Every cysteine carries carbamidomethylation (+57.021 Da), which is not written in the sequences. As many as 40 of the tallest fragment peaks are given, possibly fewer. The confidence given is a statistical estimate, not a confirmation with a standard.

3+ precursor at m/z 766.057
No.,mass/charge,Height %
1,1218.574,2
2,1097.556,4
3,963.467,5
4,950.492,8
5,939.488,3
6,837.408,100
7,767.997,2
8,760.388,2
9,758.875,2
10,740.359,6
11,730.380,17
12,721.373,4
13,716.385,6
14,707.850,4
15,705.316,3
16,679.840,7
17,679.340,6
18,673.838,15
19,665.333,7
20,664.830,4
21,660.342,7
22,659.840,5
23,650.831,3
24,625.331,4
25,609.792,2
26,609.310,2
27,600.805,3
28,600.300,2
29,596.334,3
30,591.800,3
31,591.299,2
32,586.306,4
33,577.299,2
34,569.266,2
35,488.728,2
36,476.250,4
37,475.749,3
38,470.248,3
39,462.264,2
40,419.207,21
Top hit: ELKPGAGQTGPYFIPDYSISR
Posterior probability: 0.99
Formula: C105H158N26O32; Monoisotopic mass: 2295.1535 Da; Share of listed intensity explained: 82%; Cleavages seen: 10 of 20; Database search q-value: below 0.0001; Neutral mass: 2295.149 Da; Residues whose order the peaks leave open: E1-K3, P4-A6, G7-T9, P11-Y12, S18-R21
Peaks accounted for:
462.264,y4
625.331,y5
740.359,y6
837.408,y7
419.207,y7++
950.492,y8
475.749,y8++
1097.556,y9
679.340,y11++
707.850,y12++
963.467,y18++
596.334,b6
939.488,b10
470.248,b10++
600.300,b12++
673.838,b13++
730.380,b14++
591.299,b12-H2O++
664.830,b13-H2O++
665.333,b13-NH3++
721.373,b14-H2O++
760.388,precursor-NH3+++
591.800,b12-H2O++ M+1
679.840,y11++ M+1

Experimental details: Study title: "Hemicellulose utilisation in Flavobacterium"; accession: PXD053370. Organism: Flavobacterium sp. F52. Sample conditions: strain: DSM2064 (UW101); material: whole cells; medium: minimal A medium with xyloglucan. Proteins were subjected to digestion with trypsin. The peptides were measured on Orbitrap Fusion.